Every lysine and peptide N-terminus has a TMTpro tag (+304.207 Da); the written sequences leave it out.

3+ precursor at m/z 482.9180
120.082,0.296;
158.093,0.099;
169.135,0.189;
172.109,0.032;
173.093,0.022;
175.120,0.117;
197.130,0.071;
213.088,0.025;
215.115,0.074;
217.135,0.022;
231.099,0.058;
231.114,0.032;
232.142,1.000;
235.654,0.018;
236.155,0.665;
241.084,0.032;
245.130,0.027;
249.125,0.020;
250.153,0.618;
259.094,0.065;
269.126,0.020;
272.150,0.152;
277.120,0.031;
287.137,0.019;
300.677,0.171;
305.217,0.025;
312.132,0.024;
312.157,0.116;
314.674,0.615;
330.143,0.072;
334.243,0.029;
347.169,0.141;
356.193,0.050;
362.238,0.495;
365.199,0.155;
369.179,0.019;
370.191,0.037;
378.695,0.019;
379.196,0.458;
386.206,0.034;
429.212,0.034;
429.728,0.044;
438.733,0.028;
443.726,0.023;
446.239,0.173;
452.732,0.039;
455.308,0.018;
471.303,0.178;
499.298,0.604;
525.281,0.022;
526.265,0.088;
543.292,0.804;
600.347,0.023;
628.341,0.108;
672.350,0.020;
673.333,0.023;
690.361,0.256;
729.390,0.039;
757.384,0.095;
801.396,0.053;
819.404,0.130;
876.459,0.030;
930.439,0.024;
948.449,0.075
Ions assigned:
* 175.120 = y1 +R
* 232.142 = y2 +G
* 347.169 = y3 +D
* 446.239 = y4 +V
* 543.292 = y5 +P
* 272.150 = y5^2
* 690.361 = y6 +F
* 819.404 = y7 +E
* 948.449 = y8 +E
* 362.238 = b1 +G
* 499.298 = b2 +H
* 250.153 = b2^2
* 628.341 = b3 +E
* 314.674 = b3^2
* 757.384 = b4 +E
* 379.196 = b4^2
* 452.732 = b5^2 +F
* 158.093 = y1-17
* 215.115 = y2-17
* 330.143 = y3-17
* 429.212 = y4-17
* 525.281 = y5-18
* 526.265 = y5-17
* 672.350 = y6-18
* 673.333 = y6-17
* 801.396 = y7-18
* 930.439 = y8-18
* 370.191 = b4-18^2
* 443.726 = b5-18^2
* 334.243 = a1
* 471.303 = a2
* 600.347 = a3
* 729.390 = a4
* 169.135 = int(PV-28)
* 197.130 = int(PV)
* 217.135 = int(FP-28)
* 231.099 = int(EE-28)
* 241.084 = int(EE-18)
* 245.130 = int(FP)
* 249.125 = int(EF-28)
* 259.094 = int(EE)
* 277.120 = int(EF)
* 312.157 = int(PVD)
* 369.179 = int(PVDG)
* 120.082 = imm F
* 305.217 = intact tag
Likeliest peptide: GHEEFPVDGR
Assignment confidence: confident
Formula: C57[13C]7H96N16[15N]2O20 | Theoretical neutral mass: 1445.7224 Da | Precursor error: +6.8 ppm | Share of listed intensity explained: 85% | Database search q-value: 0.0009 | Protein's organism: Mus musculus | Neutral mass: 1445.732 Da

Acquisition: Species sampled: Mus musculus. Hippocampal tissue fractions run on short gels, in-gel trypsin digestion, TMT18-plex labelling, pooled, basic pH RP fractionation, nano C18 90 min gradient LC-MS/MS on Orbitrap Exploris 480, data-dependent HCD. Cleaved with trypsin. The instrument in this experiment was Orbitrap Exploris 480; ions were fragmented by HCD.